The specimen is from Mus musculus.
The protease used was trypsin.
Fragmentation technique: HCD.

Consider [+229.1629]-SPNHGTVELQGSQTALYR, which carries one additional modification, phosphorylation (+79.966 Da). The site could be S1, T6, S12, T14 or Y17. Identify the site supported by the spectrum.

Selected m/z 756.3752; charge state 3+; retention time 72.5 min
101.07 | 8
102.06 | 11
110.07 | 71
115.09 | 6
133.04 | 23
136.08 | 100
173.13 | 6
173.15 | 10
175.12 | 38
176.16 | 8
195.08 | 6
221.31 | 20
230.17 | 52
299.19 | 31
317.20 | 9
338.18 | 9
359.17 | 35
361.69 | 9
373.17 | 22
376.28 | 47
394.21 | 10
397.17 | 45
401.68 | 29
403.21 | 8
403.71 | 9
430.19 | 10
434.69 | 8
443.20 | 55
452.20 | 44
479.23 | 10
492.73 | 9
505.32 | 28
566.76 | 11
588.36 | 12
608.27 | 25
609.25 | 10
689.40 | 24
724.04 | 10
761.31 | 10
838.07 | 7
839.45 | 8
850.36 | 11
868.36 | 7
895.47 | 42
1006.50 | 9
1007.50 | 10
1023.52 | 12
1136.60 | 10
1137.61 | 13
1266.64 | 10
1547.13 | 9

So it is S1: [+229.1629]-S[+79.9663]PNHGTVELQGSQTALYR. What is seen for b1 at 397.17, b5²⁺ at 401.68 and b3 at 608.27 fits S1 and does not fit T6. When tested against b1 at 397.17, b6²⁺ at 452.20 and y8 at 895.47, the placement at S1 holds and the placement at S12 does not. A fit to b1 at 397.17, b6²⁺ at 452.20 and y8 at 895.47 is obtained with S1 and not with T14.

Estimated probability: 99%
Assignments: imm(Q) at 101.07; imm(E) at 102.06; imm(H) at 110.07; imm(Y) at 136.08; y1 at 175.12; tag ion at 230.17; y2 at 338.18; b4²⁺ at 373.17; b1 at 397.17; b5²⁺ at 401.68; b6-H3PO4²⁺ at 403.21; b6-H2O²⁺ at 443.20; b6²⁺ at 452.20; b7-H2O²⁺ at 492.73; b3 at 608.27; y8 at 895.47; y9-NH3 at 1006.50; y9-NH3 iso1 at 1007.50; y9 at 1023.52; y10 at 1136.60; y10 iso1 at 1137.61